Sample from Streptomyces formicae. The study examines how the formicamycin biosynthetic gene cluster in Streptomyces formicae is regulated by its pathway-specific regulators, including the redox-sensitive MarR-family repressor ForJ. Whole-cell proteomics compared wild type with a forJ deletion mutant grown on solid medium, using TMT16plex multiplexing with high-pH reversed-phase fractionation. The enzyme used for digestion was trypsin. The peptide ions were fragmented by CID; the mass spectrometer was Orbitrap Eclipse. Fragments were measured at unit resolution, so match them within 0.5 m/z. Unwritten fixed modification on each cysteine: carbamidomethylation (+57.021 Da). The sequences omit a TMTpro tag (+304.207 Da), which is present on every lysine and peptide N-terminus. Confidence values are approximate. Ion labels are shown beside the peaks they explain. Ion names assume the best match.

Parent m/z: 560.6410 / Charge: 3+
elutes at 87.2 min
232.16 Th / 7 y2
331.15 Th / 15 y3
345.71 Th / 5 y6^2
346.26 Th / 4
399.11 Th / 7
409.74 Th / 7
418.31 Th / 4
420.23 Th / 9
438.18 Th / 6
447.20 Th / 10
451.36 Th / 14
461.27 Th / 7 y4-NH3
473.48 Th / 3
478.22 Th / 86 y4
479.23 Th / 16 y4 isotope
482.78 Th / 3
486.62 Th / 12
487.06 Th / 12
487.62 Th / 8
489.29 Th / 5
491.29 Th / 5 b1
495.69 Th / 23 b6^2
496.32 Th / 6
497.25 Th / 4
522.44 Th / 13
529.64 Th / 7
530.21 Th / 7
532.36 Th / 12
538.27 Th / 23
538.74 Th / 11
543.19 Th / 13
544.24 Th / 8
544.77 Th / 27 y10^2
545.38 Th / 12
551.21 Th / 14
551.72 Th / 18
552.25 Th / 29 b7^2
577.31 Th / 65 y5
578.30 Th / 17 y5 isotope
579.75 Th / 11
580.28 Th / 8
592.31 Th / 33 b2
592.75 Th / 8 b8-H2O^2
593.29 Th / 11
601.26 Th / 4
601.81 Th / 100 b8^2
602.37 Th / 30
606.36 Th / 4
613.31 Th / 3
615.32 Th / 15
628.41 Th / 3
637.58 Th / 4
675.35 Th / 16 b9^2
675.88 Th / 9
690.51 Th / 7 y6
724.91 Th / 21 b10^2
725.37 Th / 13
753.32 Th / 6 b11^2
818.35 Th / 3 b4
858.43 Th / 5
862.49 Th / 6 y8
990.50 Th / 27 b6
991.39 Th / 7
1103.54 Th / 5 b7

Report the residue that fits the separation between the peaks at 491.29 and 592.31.
Gap: 101.02 | Match: threonine (T) | Residue mass: 101.05

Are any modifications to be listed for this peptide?
Nope.

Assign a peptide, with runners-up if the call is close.
1. WTPEGDLVFVGR [very strong, 99%]

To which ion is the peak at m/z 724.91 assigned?
m/z 724.91 is b10^2: the first 10 residues (WTPEGDLVFV), charge 2+.

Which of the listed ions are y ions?
y2, y3, y4, y5, y6, y8 and y10.